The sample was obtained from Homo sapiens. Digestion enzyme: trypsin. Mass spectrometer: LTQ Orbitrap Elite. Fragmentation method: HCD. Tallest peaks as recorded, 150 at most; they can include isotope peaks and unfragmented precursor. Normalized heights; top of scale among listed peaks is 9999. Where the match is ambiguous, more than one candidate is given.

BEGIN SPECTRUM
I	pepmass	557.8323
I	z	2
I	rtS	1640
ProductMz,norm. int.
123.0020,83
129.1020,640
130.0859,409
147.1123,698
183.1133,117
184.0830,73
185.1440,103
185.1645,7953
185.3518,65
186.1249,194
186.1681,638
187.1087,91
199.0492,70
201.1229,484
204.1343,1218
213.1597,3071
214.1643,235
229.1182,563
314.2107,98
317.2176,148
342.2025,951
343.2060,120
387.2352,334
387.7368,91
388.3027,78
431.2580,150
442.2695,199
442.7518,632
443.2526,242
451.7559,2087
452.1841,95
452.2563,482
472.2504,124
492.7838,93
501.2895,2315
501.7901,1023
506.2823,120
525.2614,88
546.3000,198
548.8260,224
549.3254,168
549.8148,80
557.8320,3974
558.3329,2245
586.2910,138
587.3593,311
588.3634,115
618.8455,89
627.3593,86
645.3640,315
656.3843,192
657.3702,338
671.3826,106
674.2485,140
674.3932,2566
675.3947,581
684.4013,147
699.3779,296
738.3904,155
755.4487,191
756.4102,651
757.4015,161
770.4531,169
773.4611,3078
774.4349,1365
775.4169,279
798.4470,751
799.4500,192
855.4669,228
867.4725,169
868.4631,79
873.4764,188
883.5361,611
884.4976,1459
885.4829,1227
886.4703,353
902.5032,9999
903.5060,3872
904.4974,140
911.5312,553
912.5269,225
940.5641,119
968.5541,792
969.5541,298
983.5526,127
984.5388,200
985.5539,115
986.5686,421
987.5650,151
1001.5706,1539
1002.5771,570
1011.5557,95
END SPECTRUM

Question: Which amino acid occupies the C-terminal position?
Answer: K = lysine.

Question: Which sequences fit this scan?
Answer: {"LVEVSRNLGK": 0.99}

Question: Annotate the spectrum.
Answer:
- 129.1020: y1-H2O
- 130.0859: y1-NH3
- 147.1123: y1
- 185.1645: a2
- 186.1249: y2-H2O
- 186.1681: a2 13C
- 187.1087: y2-NH3
- 201.1229: int VE-CO
- 204.1343: y2
- 213.1597: b2
- 214.1643: b2 13C
- 229.1182: int VE
- 314.2107: a3
- 317.2176: y3
- 342.2025: b3
- 343.2060: int VSR
- 387.2352: y7++
- 387.7368: y7++ 13C
- 431.2580: y4
- 442.7518: y8-H2O++
- 443.2526: y8-H2O++ 13C
- 451.7559: y8++
- 452.2563: y8++ 13C
- 472.2504: int EVSR
- 501.2895: y9++
- 501.7901: y9++ 13C
- 548.8260: parent-H2O++
- 549.3254: parent-H2O++ 13C
- 557.8320: parent++
- 558.3329: parent++ 13C
- 587.3593: y5
- 588.3634: y5 13C
- 656.3843: y6-H2O
- 657.3702: y6-NH3
- 674.3932: y6
- 675.3947: y6 13C
- 684.4013: b6
- 755.4487: y7-H2O
- 770.4531: a7
- 773.4611: y7
- 798.4470: b7
- 799.4500: b7 13C
- 883.5361: a8
- 884.4976: y8-H2O
- 885.4829: y8-NH3
- 902.5032: y8
- 903.5060: y8 13C
- 911.5312: b8
- 912.5269: b8 13C
- 968.5541: b9
- 969.5541: b9 13C
- 983.5526: y9-H2O
- 984.5388: y9-NH3
- 1001.5706: y9
- 1002.5771: y9 13C

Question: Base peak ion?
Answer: It is y8 at m/z 902.5032: the last 8 residues (EVSRNLGK), charge 1+.

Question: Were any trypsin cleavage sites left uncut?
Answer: Yes: after R6 (1 in all).

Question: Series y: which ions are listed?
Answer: y1, y2, y3, y4, y5, y6, y7, y8 and y9.